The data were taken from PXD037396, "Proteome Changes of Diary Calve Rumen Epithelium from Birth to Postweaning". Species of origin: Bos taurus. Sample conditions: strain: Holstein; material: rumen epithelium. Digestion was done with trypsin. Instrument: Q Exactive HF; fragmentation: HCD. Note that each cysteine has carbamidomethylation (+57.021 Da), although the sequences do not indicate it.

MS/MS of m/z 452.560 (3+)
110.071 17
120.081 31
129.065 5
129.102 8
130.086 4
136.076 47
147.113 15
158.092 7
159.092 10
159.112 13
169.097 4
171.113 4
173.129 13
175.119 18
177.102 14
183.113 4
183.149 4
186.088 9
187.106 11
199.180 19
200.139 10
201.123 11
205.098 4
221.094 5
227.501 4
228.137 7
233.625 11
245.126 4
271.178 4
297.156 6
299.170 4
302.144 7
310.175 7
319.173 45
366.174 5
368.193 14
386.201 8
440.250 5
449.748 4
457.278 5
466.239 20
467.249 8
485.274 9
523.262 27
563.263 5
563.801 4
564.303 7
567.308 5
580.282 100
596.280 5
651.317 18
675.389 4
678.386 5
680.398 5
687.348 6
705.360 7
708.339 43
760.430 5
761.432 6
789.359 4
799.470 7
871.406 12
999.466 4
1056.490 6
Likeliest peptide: VSLGGAYGAGGFGSR
Est. probability: 99%
Other possibilities: none in contention
Mods: none | Chemical formula: C59H90N18O19 | Theoretical neutral mass: 1354.6630 Da | Bonds covered: 11 of 14 | From protein: Keratin, type II cytoskeletal 5 (KRT5, Q5XQN5) | Residues: 49-63 | Neutral mass: 1354.658 Da | Order taken from the database: V1-S2, G5-A6, G13-S14
Explained peaks:
ion	m/z
Imm-F	120.081
int(GA)	129.065
Imm-Y	136.076
y1-NH3	158.092
a2	159.112
b2-H2O	169.097
int(LG)	171.113
int(SL-CO)	173.129
y1	175.119
int(GF-CO)	177.102
int(SL-H2O)	183.113
int(GGA)	186.088
b2	187.106
int(SL)	201.123
int(GF)	205.098
int(YG)	221.094
y4²⁺	233.625
y2-NH3	245.126
int(LGGA)	299.170
y3-NH3	302.144
y3	319.173
a6	457.278
y4	466.239
b6	485.274
y5	523.262
y6-NH3	563.263
y6	580.282
y7	651.317
b8-H2O	687.348
b8	705.360
y8	708.339
y9	871.406
y11	999.466
y12	1056.490